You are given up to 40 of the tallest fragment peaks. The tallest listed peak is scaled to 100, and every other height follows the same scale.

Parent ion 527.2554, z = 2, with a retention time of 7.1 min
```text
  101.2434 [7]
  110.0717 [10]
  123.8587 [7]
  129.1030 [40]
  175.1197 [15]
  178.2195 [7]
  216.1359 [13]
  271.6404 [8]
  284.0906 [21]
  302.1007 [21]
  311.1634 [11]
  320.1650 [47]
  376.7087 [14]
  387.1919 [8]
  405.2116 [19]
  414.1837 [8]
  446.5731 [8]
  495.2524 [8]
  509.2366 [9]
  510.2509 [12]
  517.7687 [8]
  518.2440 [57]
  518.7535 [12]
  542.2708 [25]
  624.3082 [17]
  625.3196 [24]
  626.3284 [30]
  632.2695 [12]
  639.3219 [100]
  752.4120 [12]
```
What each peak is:
| m/z | ion |
|---|---|
| 175.1197 | y1 +R |
| 405.2116 | y3 +TE |
| 542.2708 | y4 +H |
| 271.6404 | y4++ |
| 639.3219 | y5 +P |
| 320.1650 | y5++ |
| 752.4120 | y6 +L |
| 376.7087 | y6++ |
| 302.1007 | b3 +EGD |
| 311.1634 | y5-H2O++ |
| 284.0906 | b3-H2O |
| 518.2440 | parent-H2O++ |
| 110.0717 | immonium H |
Candidate sequences:
* EGDLPHTER (confident, 99%)
PTMs: none
Elemental formula: C43H68N14O17
Error: +7.2 ppm
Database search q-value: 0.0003
Precursor neutral mass: 1052.496 Da
Residues the ladder does not order: E1-D3, T7-E8

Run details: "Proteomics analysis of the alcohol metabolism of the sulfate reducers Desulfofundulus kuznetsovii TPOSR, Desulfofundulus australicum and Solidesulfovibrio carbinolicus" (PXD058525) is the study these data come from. Cleavage enzyme: trypsin. Which instrument and fragmentation? Orbitrap Exploris 480 and HCD.